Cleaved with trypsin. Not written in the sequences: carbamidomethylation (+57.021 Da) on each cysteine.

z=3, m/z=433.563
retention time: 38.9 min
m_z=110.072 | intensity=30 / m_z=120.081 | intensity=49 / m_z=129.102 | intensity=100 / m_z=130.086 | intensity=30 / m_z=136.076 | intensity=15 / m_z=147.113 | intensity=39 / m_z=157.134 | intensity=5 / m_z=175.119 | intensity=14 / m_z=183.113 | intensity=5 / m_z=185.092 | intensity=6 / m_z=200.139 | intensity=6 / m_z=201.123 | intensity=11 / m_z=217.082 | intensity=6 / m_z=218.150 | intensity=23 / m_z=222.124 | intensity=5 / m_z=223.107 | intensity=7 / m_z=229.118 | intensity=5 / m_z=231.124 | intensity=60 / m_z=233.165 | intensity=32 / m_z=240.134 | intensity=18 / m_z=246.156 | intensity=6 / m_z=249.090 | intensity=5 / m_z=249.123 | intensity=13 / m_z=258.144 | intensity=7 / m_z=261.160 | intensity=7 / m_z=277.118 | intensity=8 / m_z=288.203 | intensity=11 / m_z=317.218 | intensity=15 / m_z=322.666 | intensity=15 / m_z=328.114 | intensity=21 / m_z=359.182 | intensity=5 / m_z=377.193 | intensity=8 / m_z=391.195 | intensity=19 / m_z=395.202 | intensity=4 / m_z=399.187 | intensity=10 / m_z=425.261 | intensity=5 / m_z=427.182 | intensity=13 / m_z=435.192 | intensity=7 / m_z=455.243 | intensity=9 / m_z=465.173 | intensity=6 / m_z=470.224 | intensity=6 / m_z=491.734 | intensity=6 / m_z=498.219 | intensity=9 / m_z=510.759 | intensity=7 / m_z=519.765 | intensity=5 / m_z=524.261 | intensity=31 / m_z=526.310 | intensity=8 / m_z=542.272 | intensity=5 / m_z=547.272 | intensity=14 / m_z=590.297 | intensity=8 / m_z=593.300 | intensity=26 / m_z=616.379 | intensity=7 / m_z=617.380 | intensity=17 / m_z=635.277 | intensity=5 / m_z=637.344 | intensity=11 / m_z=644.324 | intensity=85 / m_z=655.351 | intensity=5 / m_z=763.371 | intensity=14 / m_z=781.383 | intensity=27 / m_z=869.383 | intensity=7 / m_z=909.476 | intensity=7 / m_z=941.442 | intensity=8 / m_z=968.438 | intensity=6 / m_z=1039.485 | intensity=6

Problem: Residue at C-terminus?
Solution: Lysine, written K.

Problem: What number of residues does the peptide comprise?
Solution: 11 residues long.

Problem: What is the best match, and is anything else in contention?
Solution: IFEKHPDDVAK
Confidence in the match: 99%
Lower-ranked matches: n/a

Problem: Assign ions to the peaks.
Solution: imm(H) at 110.072, imm(F) at 120.081, y1-H2O at 129.102, y1-NH3 at 130.086, y1 at 147.113, y2-H2O at 200.139, y2-NH3 at 201.123, y2 at 218.150, a2 at 233.165, internal-EK-H2O at 240.134, internal-FE-CO at 249.123, internal-EK at 258.144, b2 at 261.160, internal-FE at 277.118, y3 at 317.218, y6 2+ at 322.666, internal-PDD at 328.114, internal-EKH-H2O at 377.193, y7 2+ at 391.195, internal-EKH at 395.202, internal-PDDV at 427.182, y8 2+ at 455.243, internal-HPDD at 465.173, b8 2+ at 491.734, internal-PDDVA at 498.219, y9-H2O 2+ at 510.759, y9 2+ at 519.765, internal-FEKH at 542.272, y5 at 547.272, y10 2+ at 593.300, b5-H2O at 637.344, y6 at 644.324, b5 at 655.351, y7-H2O at 763.371, y7 at 781.383, y8 at 909.476

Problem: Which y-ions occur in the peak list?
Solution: y1, y2, y3, y5, y6, y7, y8, y9 and y10.